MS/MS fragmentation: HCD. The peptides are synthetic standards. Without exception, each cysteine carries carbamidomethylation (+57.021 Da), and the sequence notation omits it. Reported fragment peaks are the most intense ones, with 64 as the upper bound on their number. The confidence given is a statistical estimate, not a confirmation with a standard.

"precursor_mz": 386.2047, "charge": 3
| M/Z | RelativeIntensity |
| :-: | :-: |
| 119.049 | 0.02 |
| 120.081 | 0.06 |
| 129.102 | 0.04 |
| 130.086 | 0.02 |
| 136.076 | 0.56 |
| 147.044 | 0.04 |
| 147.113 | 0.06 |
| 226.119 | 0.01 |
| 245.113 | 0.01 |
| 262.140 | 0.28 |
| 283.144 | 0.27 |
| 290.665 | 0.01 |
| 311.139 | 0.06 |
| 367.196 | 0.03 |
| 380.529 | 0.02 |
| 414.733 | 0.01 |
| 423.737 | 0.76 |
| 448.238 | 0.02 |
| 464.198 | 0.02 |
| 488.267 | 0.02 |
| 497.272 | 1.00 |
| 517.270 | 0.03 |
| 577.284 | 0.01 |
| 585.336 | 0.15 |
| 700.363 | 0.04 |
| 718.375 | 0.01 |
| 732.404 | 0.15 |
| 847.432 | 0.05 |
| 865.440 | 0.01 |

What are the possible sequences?
YFLRLSDDK
Reliability: 99%

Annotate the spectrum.
y8++	497.27
y7++	423.74
imm. Y	136.08
y2	262.14
a2	283.14
y1	147.11
imm. F	120.08
b2	311.14
y1-H2O	129.10
y6++	367.20
y1-NH3	130.09
y8-H2O++	488.27
b7++	448.24
precursor-NH3+++	380.53
y4	464.20
y7-H2O++	414.73
y2-NH3	245.11
y5	577.28
b4++	290.67

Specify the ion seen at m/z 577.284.
m/z 577.284 is identified as y5, representing the last 5 residues (LSDDK), charge 1+.